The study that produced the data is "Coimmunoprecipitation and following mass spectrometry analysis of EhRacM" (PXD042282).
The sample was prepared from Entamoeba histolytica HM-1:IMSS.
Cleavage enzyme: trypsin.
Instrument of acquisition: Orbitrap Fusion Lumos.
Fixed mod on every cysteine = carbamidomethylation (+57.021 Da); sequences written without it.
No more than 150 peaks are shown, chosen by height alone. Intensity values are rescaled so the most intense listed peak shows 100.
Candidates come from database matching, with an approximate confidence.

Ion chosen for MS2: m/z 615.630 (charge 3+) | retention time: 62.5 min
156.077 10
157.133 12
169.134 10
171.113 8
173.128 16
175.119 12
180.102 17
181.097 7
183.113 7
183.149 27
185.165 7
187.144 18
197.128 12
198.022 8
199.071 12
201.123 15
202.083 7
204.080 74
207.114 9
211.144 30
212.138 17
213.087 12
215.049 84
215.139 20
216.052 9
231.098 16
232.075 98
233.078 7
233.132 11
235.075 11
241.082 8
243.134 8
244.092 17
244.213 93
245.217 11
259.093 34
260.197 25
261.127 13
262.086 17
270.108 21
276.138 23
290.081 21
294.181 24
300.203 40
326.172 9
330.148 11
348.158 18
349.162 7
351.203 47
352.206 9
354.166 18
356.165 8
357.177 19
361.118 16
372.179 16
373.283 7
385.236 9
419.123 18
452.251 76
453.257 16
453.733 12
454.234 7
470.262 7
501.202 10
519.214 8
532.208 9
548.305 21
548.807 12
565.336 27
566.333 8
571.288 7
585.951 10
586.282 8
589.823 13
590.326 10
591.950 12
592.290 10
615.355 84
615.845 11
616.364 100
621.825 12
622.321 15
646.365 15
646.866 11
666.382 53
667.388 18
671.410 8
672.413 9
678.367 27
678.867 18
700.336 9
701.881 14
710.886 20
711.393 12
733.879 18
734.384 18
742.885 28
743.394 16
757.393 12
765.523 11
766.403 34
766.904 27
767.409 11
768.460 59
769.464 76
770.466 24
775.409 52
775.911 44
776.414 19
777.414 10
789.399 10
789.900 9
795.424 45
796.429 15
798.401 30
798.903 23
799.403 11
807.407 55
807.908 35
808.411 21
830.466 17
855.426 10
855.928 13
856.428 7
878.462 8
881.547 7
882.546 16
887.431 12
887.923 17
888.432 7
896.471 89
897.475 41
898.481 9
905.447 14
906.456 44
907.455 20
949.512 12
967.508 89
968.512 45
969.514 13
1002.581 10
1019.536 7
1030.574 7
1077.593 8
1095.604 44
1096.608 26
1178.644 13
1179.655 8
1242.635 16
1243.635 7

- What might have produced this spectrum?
  1) ACEELM[+15.9949]KATETITGFK | very high

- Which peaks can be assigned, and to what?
  y2 = 294.18, y3 = 351.20, y4 = 452.25, y5 = 565.34, y6 = 666.38, y7 = 795.42, y8 = 896.47, y9 = 967.51, y10 = 1095.60, y10 2+ = 548.31, y11 = 1242.64, y11 2+ = 621.83, y12 2+ = 678.37, y13 2+ = 742.89, y14 2+ = 807.41, y15 2+ = 887.43, y15 3+ = 591.95, b2 = 232.08, b3 = 361.12, y8-H2O = 878.46, y10-H2O = 1077.59, y11-CH4SO = 1178.64, y11-CH4SO 2+ = 589.82, y12-CH4SO 2+ = 646.37, y13-CH4SO 2+ = 710.89, y13-H2O 2+ = 733.88, y14-CH4SO 2+ = 775.41, y14-H2O 2+ = 798.40, y15-CH4SO 2+ = 855.43, a2 = 204.08, internal EEL-H2O = 354.17, internal EEL = 372.18, internal CEE = 419.12, internal EELM[+15.9949] = 519.21, internal CEEL = 532.21, b2 iso1 = 233.08, y3 iso1 = 352.21, y4 iso1 = 453.26, y10 2+ iso1 = 548.81, y11-CH4SO 2+ iso1 = 590.33, y15 3+ iso1 = 592.29, y11 2+ iso1 = 622.32, y12-CH4SO 2+ iso1 = 646.87, y6 iso1 = 667.39, y12 2+ iso1 = 678.87, y13-CH4SO 2+ iso1 = 711.39, y13-H2O 2+ iso1 = 734.38, y14-CH4SO 2+ iso1 = 775.91, y14-CH4SO 2+ iso2 = 776.41, y7 iso1 = 796.43, y14-H2O 2+ iso1 = 798.90, y14-H2O 2+ iso2 = 799.40, y14 2+ iso1 = 807.91, y14 2+ iso2 = 808.41, y15-CH4SO 2+ iso1 = 855.93, y15-CH4SO 2+ iso2 = 856.43, y8 iso1 = 897.48, y8 iso2 = 898.48, y9 iso1 = 968.51, y9 iso2 = 969.51, y10 iso1 = 1096.61, y11-CH4SO iso1 = 1179.66, y11 iso1 = 1243.64